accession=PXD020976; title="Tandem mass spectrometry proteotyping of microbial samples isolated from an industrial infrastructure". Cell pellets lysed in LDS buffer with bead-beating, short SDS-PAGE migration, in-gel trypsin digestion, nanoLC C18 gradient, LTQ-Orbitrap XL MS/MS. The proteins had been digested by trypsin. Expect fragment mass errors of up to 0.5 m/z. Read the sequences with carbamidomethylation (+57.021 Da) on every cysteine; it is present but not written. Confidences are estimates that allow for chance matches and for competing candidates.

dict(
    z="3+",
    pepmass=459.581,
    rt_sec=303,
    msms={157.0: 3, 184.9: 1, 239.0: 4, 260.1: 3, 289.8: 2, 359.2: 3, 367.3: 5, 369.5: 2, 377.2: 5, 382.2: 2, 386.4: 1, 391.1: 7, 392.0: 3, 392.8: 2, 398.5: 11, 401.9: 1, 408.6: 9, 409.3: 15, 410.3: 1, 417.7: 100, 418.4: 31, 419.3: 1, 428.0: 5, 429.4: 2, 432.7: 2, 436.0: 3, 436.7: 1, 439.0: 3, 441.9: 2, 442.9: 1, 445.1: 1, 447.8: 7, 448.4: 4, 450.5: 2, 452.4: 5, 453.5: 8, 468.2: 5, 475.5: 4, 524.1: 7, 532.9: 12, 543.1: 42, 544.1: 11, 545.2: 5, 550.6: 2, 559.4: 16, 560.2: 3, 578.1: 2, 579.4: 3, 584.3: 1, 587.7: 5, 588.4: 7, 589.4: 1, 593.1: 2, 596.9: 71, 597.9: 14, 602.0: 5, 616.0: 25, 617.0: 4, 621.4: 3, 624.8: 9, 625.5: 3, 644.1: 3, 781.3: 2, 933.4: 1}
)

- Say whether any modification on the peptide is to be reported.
  No, nothing to report.

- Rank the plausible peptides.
  AIKDDTHQAHIK
ID confidence: secure

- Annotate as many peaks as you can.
  y(2) (260.1), y(4) (468.2), y(7)++ (417.7), y(8)++ (475.5), y(9)++ (532.9), y(10)++ (596.9), y(10)+++ (398.5), b(5) (543.1), b(7)++ (391.1), b(10)++ (559.4), b(11)++ (616.0), y(5)-NH3 (579.4), y(7)-H2O++ (408.6), parent-H2O+++ (453.5), b(5) 13C (544.1)

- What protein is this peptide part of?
  DUF1840 family protein (GJQ57_06460, A0A7X2L903, Ralstonia pickettii), residues 51 to 62; it is shared, with other genes numbering 2.

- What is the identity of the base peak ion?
  Assignment for m/z 417.7: y(7)++, i.e. the last 7 residues (THQAHIK), charge 2+.

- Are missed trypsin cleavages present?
  1 missed: after K3.